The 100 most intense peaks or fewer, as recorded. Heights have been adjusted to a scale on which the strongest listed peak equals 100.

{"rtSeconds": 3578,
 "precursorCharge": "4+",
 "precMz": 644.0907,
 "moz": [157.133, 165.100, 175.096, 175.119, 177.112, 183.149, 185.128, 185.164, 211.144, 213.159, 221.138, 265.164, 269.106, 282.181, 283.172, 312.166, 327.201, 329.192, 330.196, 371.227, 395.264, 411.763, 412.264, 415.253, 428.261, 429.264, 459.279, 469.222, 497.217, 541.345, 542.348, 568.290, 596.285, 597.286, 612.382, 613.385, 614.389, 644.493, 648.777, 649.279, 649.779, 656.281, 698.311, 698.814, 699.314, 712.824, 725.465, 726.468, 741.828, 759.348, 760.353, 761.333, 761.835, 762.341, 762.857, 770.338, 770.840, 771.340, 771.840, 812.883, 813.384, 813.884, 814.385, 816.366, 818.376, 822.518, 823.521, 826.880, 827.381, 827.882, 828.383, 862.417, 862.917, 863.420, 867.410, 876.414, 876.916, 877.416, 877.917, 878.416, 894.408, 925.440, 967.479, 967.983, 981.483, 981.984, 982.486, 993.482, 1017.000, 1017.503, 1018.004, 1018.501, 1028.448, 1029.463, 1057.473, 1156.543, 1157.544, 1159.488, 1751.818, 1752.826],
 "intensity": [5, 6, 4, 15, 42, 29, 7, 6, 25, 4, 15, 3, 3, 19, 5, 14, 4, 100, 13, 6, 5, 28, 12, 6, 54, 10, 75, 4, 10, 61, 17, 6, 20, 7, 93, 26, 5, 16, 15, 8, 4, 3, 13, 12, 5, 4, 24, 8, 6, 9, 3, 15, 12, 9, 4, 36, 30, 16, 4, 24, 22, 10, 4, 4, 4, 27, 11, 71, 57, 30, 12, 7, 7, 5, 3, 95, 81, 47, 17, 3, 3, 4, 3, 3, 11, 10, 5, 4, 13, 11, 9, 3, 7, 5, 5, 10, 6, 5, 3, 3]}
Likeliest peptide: LDMHVYGPDMHVSGIVPLALVPGR (secure, 99%)
Mods: none; Calculated monoisotopic mass: 2572.3294 Da; Error: +1.7 ppm; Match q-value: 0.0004; Residues the ladder does not order: L1-H4, P8-D9, P22-G23
Marked peaks:
| m/z | ion |
|---|---|
| 157.133 | internal-LA-CO |
| 165.100 | y3++ |
| 175.119 | y1 |
| 183.149 | internal-PL-CO |
| 185.128 | internal-LA |
| 185.164 | internal-IV-CO |
| 211.144 | internal-PL |
| 213.159 | internal-IV |
| 269.106 | internal-MH |
| 282.181 | internal-PLA |
| 312.166 | y3-NH3 |
| 329.192 | y3 |
| 330.196 | y3 M+1 |
| 395.264 | internal-PLAL |
| 411.763 | y8++ |
| 412.264 | y8++ M+1 |
| 428.261 | y4 |
| 429.264 | y4 M+1 |
| 469.222 | a4 |
| 497.217 | b4 |
| 541.345 | y5 |
| 542.348 | y5 M+1 |
| 568.290 | a5 |
| 596.285 | b5 |
| 597.286 | b5 M+1 |
| 612.382 | y6 |
| 613.385 | y6 M+1 |
| 614.389 | y6 M+2 |
| 648.777 | b11++ |
| 649.279 | b11++ M+1 |
| 649.779 | b11++ M+2 |
| 698.311 | b12++ |
| 698.814 | b12++ M+1 |
| 699.314 | b12++ M+2 |
| 725.465 | y7 |
| 726.468 | y7 M+1 |
| 741.828 | b13++ |
| 759.348 | b6 |
| 760.353 | b6 M+1 |
| 761.333 | b14-H2O++ |
| 761.835 | b14-H2O++ M+1 |
| 762.341 | b14-H2O++ M+2 |
| 770.338 | b14++ |
| 770.840 | b14++ M+1 |
| 771.340 | b14++ M+2 |
| 771.840 | b14++ M+3 |
| 816.366 | b7 |
| 822.518 | y8 |
| 823.521 | y8 M+1 |
| 826.880 | b15++ |
| 827.381 | b15++ M+1 |
| 827.882 | b15++ M+2 |
| 828.383 | b15++ M+3 |
| 867.410 | b16-H2O++ |
| 876.414 | b16++ |
| 876.916 | b16++ M+1 |
| 877.416 | b16++ M+2 |
| 877.917 | b16++ M+3 |
| 981.483 | b18++ |
| 981.984 | b18++ M+1 |
| 982.486 | b18++ M+2 |
| 1017.000 | b19++ |
| 1017.503 | b19++ M+1 |
| 1018.004 | b19++ M+2 |
| 1018.501 | b19++ M+3 |
| 1028.448 | b9 |
| 1159.488 | b10 |
| 1751.818 | b16 |
| 1752.826 | b16 M+1 |

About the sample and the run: Sample details: organism: Botrytis cinerea; strain: B05.10; material: mycelium; genotype: wild type; medium: YEPD; extract: anti-lactyllysine enriched tryptic peptides. Protein cleavage by trypsin. Instrument: Q Exactive HF; fragmentation: HCD.